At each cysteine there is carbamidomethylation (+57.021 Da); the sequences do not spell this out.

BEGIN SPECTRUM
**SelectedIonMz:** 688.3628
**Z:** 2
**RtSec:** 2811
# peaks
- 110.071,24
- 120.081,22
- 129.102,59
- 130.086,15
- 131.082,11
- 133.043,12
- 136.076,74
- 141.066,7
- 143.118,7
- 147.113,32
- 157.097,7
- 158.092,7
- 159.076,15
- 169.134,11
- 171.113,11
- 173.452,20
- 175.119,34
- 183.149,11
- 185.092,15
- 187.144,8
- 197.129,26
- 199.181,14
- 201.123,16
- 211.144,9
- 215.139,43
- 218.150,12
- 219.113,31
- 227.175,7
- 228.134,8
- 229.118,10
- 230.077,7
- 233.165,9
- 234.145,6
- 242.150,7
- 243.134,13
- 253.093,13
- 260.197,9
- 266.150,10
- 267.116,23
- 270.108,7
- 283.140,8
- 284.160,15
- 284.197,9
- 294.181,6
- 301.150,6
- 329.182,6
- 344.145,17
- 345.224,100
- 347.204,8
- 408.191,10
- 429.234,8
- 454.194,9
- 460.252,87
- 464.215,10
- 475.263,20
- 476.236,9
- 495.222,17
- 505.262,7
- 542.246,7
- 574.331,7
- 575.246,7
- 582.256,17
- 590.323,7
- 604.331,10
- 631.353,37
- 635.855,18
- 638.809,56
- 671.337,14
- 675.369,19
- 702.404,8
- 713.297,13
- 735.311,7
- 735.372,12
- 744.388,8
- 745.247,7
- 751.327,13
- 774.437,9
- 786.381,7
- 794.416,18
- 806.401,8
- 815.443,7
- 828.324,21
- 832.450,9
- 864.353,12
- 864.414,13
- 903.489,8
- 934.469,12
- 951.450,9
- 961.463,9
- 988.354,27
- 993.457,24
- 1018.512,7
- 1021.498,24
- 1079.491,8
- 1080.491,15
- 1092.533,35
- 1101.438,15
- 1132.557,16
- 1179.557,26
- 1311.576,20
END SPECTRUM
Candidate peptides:
* IGIASCVGLAAESK | 90%
Modified residues: only the fixed ones; Molecular formula: C58H102N16O20S; Intensity explained: 16%; Residues the ladder does not order: I1-G2, G8-L9, A10-E12
Annotated peaks:
| m/z | ion |
|---|---|
| 129.102 | y1-H2O |
| 130.086 | y1-NH3 |
| 133.043 | Imm-C(cam) |
| 143.118 | a2 |
| 147.113 | y1 |
| 171.113 | b2 |
| 234.145 | y2 |
| 284.197 | b3 |
| 329.182 | y7-H2O²⁺ |
| 505.262 | y5 |
| 675.369 | y7 |
| 774.437 | y8 |
| 934.469 | y9 |
| 1021.498 | y10 |
| 1092.533 | y11 |
Likely also present: VPSVEEMSEQIK, 2+, precursor 688.34. Ions: b2 197.129, y2 260.197, b3 284.160, y5 604.331, y6 735.372, y7 864.414, y8 993.457, y10 1179.557

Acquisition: The study covers Sulfurospirillum multivorans and Sulfurospirillum cavolei NBRC 109482. The sample: material: cells; extract: crude extract, short SDS gel cleanup. For digestion, trypsin was used. Precursors were fragmented using HCD; instrument: Orbitrap Fusion.